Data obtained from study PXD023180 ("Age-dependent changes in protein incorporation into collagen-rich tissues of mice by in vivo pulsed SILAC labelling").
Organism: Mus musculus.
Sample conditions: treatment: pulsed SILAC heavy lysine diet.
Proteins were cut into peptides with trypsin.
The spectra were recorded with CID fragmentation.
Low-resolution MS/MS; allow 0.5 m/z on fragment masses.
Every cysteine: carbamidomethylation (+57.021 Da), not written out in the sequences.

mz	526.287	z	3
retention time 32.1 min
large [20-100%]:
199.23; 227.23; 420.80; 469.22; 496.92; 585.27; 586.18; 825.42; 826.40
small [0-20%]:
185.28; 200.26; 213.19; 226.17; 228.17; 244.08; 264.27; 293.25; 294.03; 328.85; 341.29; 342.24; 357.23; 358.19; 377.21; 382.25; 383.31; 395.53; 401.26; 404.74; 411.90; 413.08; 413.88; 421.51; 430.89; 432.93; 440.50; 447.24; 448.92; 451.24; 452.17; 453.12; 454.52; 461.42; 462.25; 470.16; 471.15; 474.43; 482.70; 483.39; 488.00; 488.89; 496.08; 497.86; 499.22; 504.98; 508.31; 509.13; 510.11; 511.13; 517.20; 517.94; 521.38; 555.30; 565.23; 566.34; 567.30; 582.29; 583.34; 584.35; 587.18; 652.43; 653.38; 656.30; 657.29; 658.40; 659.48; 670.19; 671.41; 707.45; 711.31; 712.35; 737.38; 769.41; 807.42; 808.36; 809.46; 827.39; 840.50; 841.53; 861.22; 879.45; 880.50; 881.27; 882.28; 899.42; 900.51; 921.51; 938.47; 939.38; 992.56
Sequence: MQK[+6.0201]EITALAPSTM[+15.9949]K[+6.0201]
Est. probability: 98%
Monoisotopic mass: 1575.8403 Da | Intensity explained: 37% | Residues the ladder does not order: M1-T6, P10-K14
Identified fragments: 585.27 is y5+, 293.25 is y5++, 656.30 is y6+ +A, 769.41 is y7+ +L, 840.50 is y8+ +A, 420.80 is y8++, 808.36 is b7+, 921.51 is b8+ +L, 461.42 is b8++, 992.56 is b9+ +A, 496.92 is b9++, 567.30 is y5-H2O+, 583.34 is y11-H2O++, 488.00 is b9-H2O++ or y4+, 586.18 is y5+ isotope, 657.29 is y6+ isotope, 809.46 is b7+ isotope, 841.53 is y8+ isotope